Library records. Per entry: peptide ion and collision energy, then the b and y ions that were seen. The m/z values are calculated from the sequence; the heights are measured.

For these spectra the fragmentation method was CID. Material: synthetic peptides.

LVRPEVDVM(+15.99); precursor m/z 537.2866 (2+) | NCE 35
166.053|28.4 y1
213.160|3.2 b2
265.122|14.8 y2
298.182|0.4 b5^2
369.261|31.3 b3
380.149|10.5 y3
405.229|2.9 b7^2
431.210|0.8 y7^2
454.764|17.9 b8^2
466.314|1.0 b4
479.217|4.6 y4
595.356|5.4 b5
608.260|0.2 y5
694.425|27.6 b6
705.312|26.5 y6
809.452|26.4 b7
861.413|9.5 y7
908.520|100.0 b8
960.482|0.1 y8

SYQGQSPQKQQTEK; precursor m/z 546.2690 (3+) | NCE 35
251.103|11.7 b2
253.134|0.1 y4^2
276.155|0.1 y2
317.164|0.1 y5^2
377.203|0.3 y3
379.161|3.1 b3
381.211|0.4 y6^2
436.183|0.6 b4
493.767|1.3 y8^2
505.262|0.5 y4
537.283|3.6 y9^2
564.241|0.6 b5
566.773|0.1 b10^2
601.312|1.6 y10^2
629.823|55.9 y11^2
630.802|4.5 b11^2
633.320|0.5 y5
651.273|0.1 b6
681.326|0.1 b12^2
693.852|100.0 y12^2
745.847|0.4 b13^2
775.384|0.6 y13^2
876.385|0.1 b8
986.527|0.1 y8
1004.480|0.1 b9
1073.559|0.1 y9

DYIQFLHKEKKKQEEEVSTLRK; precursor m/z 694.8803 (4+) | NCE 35
202.131|0.1 y5^3
235.154|0.7 y6^3
259.176|1.3 y4^2
278.168|0.6 y7^3
279.098|25.9 b2
302.692|4.9 y5^2
303.214|4.9 y2
321.182|0.4 y8^3
349.187|0.3 b8^3
352.227|8.0 y6^2
364.196|1.6 y9^3
392.182|7.2 b3
392.201|7.2 b9^3
416.298|8.8 y3
416.748|8.8 y7^2
449.581|0.2 y11^3
459.229|0.7 b7^2
477.598|2.8 b11^3
481.269|3.5 y8^2
492.279|3.1 y12^3
517.346|14.7 y4
520.240|3.2 b4
520.296|3.2 b12^3
523.277|2.7 b8^2
534.977|10.2 y13^3
545.791|2.2 y9^2
587.798|5.1 b9^2
604.378|62.9 y5
609.820|6.5 y10^2
651.846|16.7 b10^2
673.867|16.8 y11^2
703.446|18.8 y6
715.893|9.2 b11^2
725.048|47.4 b17^3
737.915|11.1 y12^2
779.941|8.5 b12^2
780.393|8.5 b6
787.741|8.0 b19^3
795.780|100.0 y19^3
801.962|14.6 y13^2
825.436|5.3 b20^3
832.489|14.2 y7
833.474|2.4 y20^3
843.970|3.8 b13^2
866.484|8.9 y14^2
887.829|3.6 y21^3
908.491|9.7 b14^2
917.452|5.5 b7
930.531|9.8 y15^2
961.531|5.4 y8
973.013|10.0 b15^2
999.061|8.6 y16^2
1037.534|16.8 b16^2
1045.547|2.6 b8
1055.603|3.7 y17^2
1087.068|6.4 b17^2
1090.574|4.8 y9
1129.137|3.1 y18^2
1130.584|2.1 b18^2
1174.589|2.7 b9
1181.108|0.1 b19^2
1218.632|2.1 y10
1237.650|0.2 b20^2
1302.684|0.4 b10
1346.727|0.3 y11
1430.779|0.2 b11

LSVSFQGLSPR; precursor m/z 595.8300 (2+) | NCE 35
175.119|2.6 y1
201.123|3.4 b2
265.158|0.1 y5^2
272.172|31.7 y2
300.192|1.8 b3
329.188|1.8 y6^2
359.204|100.0 y3
387.224|6.0 b4
402.722|4.2 y7^2
446.238|2.7 y8^2
472.288|9.9 y4
495.772|42.9 y9^2
529.309|55.4 y5
534.292|5.4 b5
539.288|7.5 y10^2
657.368|42.5 y6
662.351|8.8 b6
719.372|3.4 b7
804.436|32.7 y7
832.456|18.0 b8
891.468|60.2 y8
919.488|7.5 b9
990.537|14.1 y9
1016.541|0.4 b10
1077.569|3.1 y10

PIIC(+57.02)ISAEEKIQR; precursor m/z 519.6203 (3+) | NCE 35
152.092|0.1 y2^2
175.119|1.3 y1
211.144|6.8 b2
272.682|1.3 y4^2
303.178|0.6 y2
324.228|2.0 b3
337.203|2.7 y5^2
401.725|0.7 y6^2
416.262|3.5 y3
437.243|1.4 y7^2
480.759|3.3 y8^2
484.259|4.8 b4
537.301|3.6 y9^2
544.357|2.6 y4
571.300|2.1 b10^2
597.343|1.7 b5
617.316|23.1 y10^2
627.842|2.2 b11^2
673.399|4.7 y5
673.858|100.0 y11^2
684.375|1.6 b6
691.871|3.0 b12^2
730.401|12.6 y12^2
755.412|0.5 b7
802.442|2.4 y6
873.479|1.4 y7
884.455|1.6 b8
960.511|1.2 y8
1013.497|0.4 b9
1073.595|0.7 y9
1233.626|0.1 y10